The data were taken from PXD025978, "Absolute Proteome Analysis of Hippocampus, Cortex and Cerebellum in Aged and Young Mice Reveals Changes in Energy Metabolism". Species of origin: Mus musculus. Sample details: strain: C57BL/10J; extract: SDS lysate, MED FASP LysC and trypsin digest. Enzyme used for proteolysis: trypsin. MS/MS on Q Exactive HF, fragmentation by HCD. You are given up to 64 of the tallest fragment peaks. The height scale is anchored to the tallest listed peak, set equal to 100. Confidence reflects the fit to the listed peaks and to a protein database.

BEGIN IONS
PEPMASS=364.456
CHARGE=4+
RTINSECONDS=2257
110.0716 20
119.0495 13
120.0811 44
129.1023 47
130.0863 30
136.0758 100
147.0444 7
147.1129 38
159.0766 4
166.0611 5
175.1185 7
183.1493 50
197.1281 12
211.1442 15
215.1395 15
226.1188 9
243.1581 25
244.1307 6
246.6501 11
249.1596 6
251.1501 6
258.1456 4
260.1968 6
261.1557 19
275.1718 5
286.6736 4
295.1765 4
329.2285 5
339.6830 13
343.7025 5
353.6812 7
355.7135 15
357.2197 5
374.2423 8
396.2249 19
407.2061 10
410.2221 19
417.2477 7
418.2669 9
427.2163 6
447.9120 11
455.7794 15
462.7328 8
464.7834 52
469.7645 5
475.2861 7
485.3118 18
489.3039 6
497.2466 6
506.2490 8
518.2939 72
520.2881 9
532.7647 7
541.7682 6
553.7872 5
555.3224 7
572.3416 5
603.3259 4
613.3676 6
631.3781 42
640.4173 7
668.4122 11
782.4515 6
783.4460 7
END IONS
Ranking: {"IHQRFHFASALK": "99%"}
Mods: none
Elemental formula: C68H103N21O15
Matched intensity: 25%
Bonds covered: 7 of 11
Observed mass: 1453.795 Da
Order taken from the database: Q3-H6, S9-A10
Annotation:
110.0716 → imm(H)
120.0811 → imm(F)
129.1023 → y1-H2O+
130.0863 → y1-NH3+
147.1129 → y1+
251.1501 → b2+
260.1968 → y2+
410.2221 → b6++
418.2669 → y4+
447.9120 → y11+++
489.3039 → y5+
553.7872 → b9-H2O++
Apparently also in the isolation window: YSRLPTINK/3 at m/z 364.55, with y2+ 261.1557, y3+ 374.2423, b3+ 407.2061, y4+ 475.2861, b4+ 520.2881, y5+ 572.3416